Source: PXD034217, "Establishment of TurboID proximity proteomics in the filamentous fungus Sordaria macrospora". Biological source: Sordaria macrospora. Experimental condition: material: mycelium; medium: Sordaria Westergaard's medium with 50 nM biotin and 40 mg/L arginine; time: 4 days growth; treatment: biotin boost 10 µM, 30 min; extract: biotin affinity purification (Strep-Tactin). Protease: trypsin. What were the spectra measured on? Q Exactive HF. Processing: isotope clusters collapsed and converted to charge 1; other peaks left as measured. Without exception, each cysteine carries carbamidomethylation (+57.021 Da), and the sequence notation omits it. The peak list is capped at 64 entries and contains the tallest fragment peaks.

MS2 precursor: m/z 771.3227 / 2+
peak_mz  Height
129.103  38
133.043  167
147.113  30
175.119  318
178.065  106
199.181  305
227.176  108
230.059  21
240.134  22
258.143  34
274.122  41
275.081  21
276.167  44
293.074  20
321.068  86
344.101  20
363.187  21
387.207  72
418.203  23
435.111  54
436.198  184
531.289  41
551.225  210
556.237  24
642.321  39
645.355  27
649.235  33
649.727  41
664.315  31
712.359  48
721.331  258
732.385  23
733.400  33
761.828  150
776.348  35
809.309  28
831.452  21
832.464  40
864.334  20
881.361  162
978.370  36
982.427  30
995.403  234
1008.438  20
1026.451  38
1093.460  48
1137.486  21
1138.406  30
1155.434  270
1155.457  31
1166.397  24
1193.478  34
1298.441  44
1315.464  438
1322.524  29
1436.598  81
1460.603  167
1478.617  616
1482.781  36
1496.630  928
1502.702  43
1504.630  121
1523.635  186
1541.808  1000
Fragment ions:
175.119,y(1)
276.167,y(2)
436.198,y(3)
551.225,y(4)
664.315,y(5)
721.331,y(6)
881.361,y(7)
995.403,y(8)
1155.434,y(9)
1315.464,y(10)
227.176,b(2)
387.207,b(3)
864.334,y(7)-17
978.370,y(8)-17
1138.406,y(9)-17
1298.441,y(10)-17
649.235,y(10)-18^2+
649.727,y(10)-17^2+
199.181,a(2)
435.111,internal CCN
133.043,C(cam) immonium
Candidates, best first:
1. IICCNCGIDCTR (0.99)
Molecular formula: C58H100N20O21S4; Precursor mass error: +3.5 ppm; Share of listed intensity explained: 41%; Cleavages seen: 10 of 11; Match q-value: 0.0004; Organism: Sordaria macrospora; Order taken from the database: none